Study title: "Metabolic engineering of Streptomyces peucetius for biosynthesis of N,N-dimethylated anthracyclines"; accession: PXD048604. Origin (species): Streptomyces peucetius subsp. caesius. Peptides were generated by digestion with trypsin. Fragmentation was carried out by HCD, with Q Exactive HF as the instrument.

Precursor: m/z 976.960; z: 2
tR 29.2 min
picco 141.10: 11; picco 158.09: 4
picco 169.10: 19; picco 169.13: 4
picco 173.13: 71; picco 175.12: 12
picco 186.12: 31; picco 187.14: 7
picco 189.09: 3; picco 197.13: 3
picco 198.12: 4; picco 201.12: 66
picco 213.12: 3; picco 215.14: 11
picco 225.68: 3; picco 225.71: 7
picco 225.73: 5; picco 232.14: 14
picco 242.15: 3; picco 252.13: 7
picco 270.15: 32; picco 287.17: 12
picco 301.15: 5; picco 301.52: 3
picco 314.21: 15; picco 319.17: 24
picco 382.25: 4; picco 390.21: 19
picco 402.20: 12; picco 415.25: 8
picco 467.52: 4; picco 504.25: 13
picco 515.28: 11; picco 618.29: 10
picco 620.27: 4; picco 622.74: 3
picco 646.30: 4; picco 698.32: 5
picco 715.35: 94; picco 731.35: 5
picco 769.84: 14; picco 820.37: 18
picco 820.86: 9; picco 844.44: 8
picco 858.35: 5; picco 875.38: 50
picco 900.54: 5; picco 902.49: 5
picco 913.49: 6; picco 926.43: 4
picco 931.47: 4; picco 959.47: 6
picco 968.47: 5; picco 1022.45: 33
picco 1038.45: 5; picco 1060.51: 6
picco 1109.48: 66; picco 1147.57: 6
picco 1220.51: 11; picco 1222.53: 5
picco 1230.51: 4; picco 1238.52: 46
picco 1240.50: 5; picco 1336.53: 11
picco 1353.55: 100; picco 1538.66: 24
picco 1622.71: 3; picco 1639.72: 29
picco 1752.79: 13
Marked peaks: 175.12: y1 +R | 232.14: y2 +G | 319.17: y3 +S | 390.21: y4 +A | 504.25: y5 +N | 618.29: y6 +N | 715.35: y7 +P | 875.38: y8 +C[+57.0215] | 1022.45: y9 +F | 1109.48: y10 +S | 1238.52: y11 +E | 1353.55: y12 +D | 1538.66: y13 +K[+57.0215] | 769.84: y13++ | 1639.72: y14 +T | 820.37: y14++ | 1752.79: y15 +L | 926.43: y16++ +V | 201.12: b2 +TV | 314.21: b3 +L | 415.25: b4 +T | 844.44: b7 +K[+57.0215]DE | 931.47: b8 +S | 158.09: y1-NH3 | 698.32: y7-NH3 | 858.35: y8-NH3 | 1220.51: y11-H2O | 1336.53: y12-NH3 | 1622.71: y14-NH3 | 1060.51: b9-H2O | 173.13: a2 | 187.14: int(LT-CO) | 197.13: int(LT-H2O) | 215.14: int(LT) | 287.17: int(TK[+57.0215]) | 301.15: int(K[+57.0215]D) | 402.20: int(TK[+57.0215]D) | 515.28: int(LTK[+57.0215]D)
Assignment: TVLTK[+57.0215]DESFC[+57.0215]PNNASGR - 0.90
Mods: carbamidomethylation on K5 and carbamidomethylation on C10 | Formula: C80H129N25O30S | Monoisotopic mass: 1951.9058 Da | Intensity explained: 80% | Bond coverage: 16 of 16 | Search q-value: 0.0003 | Order taken from the database: none